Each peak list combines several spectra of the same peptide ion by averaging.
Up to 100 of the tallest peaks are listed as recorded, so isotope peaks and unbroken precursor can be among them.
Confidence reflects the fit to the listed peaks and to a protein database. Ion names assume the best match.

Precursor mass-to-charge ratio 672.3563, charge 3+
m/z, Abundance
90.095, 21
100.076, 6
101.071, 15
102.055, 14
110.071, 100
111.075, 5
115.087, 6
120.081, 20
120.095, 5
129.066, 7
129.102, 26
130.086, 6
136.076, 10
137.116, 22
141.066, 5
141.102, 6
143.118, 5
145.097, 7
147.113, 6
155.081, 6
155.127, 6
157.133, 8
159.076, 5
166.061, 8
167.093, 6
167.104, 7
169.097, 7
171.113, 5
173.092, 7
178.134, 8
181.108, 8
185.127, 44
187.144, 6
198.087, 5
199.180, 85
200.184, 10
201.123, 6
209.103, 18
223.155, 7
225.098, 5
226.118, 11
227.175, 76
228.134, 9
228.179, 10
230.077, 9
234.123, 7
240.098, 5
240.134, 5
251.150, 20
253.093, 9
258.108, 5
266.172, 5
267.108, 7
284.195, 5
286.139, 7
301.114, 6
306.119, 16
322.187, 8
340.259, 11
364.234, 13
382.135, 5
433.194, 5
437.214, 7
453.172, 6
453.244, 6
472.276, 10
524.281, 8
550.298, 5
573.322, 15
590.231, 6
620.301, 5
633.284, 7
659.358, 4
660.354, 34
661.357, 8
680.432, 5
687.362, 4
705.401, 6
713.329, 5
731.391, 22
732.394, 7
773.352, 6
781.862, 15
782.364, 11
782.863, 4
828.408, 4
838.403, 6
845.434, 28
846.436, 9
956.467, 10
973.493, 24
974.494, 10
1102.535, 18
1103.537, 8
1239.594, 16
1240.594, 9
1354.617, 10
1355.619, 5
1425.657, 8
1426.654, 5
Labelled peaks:
| m/z | ion |
|---|---|
| 101.071 | imm. Q |
| 102.055 | imm. E |
| 110.071 | imm. H |
| 111.075 | imm. H+i |
| 141.066 | AS-H2O internal |
| 159.076 | AS internal |
| 181.108 | HA-CO internal |
| 185.127 | y1 |
| 199.180 | a2 |
| 200.184 | a2+i |
| 201.123 | TV internal |
| 209.103 | HA internal |
| 223.155 | LH-CO internal |
| 225.098 | DH-CO internal |
| 227.175 | b2 |
| 228.179 | b2+i |
| 240.098 | EQ-H2O internal |
| 251.150 | LH internal |
| 253.093 | DH internal |
| 258.108 | EQ internal |
| 267.108 | HE internal |
| 284.195 | y2 |
| 322.187 | LHA internal |
| 340.259 | b3 |
| 364.234 | ILH internal |
| 382.135 | DHE internal |
| 437.214 | LHAD internal |
| 453.172 | ADHE internal |
| 472.276 | y4 |
| 573.322 | y5 |
| 620.301 | y11^2 |
| 660.354 | y6 |
| 661.357 | y6+i |
| 713.329 | y13^2 |
| 731.391 | y7 |
| 732.394 | y7+i |
| 773.352 | y14-NH3^2 |
| 781.862 | y14^2 |
| 782.364 | y14^2+i |
| 782.863 | y14^2+2i |
| 828.408 | y8-NH3 |
| 838.403 | y15^2 |
| 845.434 | y8 |
| 846.436 | y8+i |
| 956.467 | y9-NH3 |
| 973.493 | y9 |
| 974.494 | y9+i |
| 1102.535 | y10 |
| 1103.537 | y10+i |
| 1239.594 | y11 |
| 1240.594 | y11+i |
| 1354.617 | y12 |
| 1355.619 | y12+i |
| 1425.657 | y13 |
| 1426.654 | y13+i |
Top candidate: ILILHADHEQNASTSTVR[+10.0083]
Est. probability: 99%
Not ruled out: none in contention
Mods: a heavy SILAC label on R18
Theoretical neutral mass: 2014.0471 Da
Matched intensity: 70%
Cleavages seen: 15 of 17
Taxon: Escherichia coli

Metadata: Source organism: Escherichia coli. The technique used to fragment the peptides was HCD.